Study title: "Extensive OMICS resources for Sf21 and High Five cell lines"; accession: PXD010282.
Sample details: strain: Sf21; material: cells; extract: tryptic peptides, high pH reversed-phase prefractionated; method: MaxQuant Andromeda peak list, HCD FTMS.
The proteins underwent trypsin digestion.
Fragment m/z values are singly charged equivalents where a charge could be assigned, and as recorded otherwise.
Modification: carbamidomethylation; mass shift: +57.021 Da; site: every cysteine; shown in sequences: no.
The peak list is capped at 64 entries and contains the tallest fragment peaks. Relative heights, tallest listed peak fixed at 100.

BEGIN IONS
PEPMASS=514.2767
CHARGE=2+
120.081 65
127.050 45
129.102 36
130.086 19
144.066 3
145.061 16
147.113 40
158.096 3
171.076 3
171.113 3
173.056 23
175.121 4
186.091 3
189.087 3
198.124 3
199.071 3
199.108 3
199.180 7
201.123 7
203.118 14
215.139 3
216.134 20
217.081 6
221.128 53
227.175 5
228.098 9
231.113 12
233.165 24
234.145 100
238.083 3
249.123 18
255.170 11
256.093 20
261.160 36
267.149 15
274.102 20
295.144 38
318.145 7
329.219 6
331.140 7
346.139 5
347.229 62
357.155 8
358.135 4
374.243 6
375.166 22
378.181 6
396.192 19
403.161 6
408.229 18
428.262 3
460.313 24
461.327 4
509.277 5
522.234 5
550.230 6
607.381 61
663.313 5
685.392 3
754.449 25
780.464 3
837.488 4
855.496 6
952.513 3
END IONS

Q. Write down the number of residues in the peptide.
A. 9 residues in total.

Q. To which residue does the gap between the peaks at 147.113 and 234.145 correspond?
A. Gap 87.032: serine (S), residue mass 87.032.

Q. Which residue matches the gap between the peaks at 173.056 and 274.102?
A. Spacing 101.046 -> threonine (T), residue mass 101.048.

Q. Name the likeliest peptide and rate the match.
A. GDTFFIISK
Estimated probability: 0.99

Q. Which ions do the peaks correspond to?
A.
ion	m/z
imm F	120.081
y1-H2O	129.102
y1-NH3	130.086
a2	145.061
y1	147.113
b2	173.056
int. DT-CO	189.087
int. DT-H2O	199.071
int. II-CO	199.180
int. IS	201.123
y2-H2O	216.134
int. DT	217.081
int. TF-CO	221.128
int. II	227.175
int. TF-H2O	231.113
int. FI-CO	233.165
y2	234.145
int. TF	249.123
b3-H2O	256.093
int. FI	261.160
int. FF-CO	267.149
b3	274.102
int. FF	295.144
y3-H2O	329.219
y3	347.229
int. FII	374.243
int. TFF-H2O	378.181
int. TFF	396.192
b4-H2O	403.161
int. FFI	408.229
y4	460.313
int. TFFI	509.277
b5-H2O	550.230
y5	607.381
b6-H2O	663.313
y6	754.449
y7-H2O	837.488
y7	855.496
y8-H2O	952.513